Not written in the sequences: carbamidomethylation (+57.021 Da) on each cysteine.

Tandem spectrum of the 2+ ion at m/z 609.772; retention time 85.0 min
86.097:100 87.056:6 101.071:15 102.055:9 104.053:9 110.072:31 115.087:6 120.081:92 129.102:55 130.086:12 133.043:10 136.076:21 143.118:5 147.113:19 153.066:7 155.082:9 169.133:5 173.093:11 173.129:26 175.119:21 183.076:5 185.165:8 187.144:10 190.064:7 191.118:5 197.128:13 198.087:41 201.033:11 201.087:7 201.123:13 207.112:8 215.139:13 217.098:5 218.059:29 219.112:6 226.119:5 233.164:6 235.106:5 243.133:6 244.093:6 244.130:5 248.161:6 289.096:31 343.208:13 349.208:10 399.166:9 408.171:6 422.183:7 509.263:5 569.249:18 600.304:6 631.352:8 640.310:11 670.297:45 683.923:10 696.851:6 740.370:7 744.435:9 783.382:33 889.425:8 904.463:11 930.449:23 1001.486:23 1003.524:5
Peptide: GCAFLTFCSR (0.99)
Modified residues: only the fixed ones
Elemental formula: C52H79N15O15S2
Calculated mass: 1217.5321 Da
Backbone bonds with an ion: 7 of 9
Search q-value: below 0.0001
Organism: Nematostella vectensis
Residues whose order the peaks leave open: G1-C2, C8-S9
Ion assignments: immonium L/I = 86.097; immonium F = 120.081; immonium C(cam) = 133.043; y(1) = 175.119; int. LT-CO = 187.144; a(2) = 190.064; int. AF-CO = 191.118; int. LT-H2O = 197.128; int. LT = 215.139; b(2) = 218.059; int. AF = 219.112; b(3) = 289.096; y(3) = 422.183; y(4) = 569.249; y(5) = 670.297; y(6) = 783.382; y(7) = 930.449; y(8) = 1001.486

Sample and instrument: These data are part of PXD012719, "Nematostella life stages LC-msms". Sample from Nematostella vectensis. The sample was digested using trypsin. Run on Q Exactive, fragmented with HCD.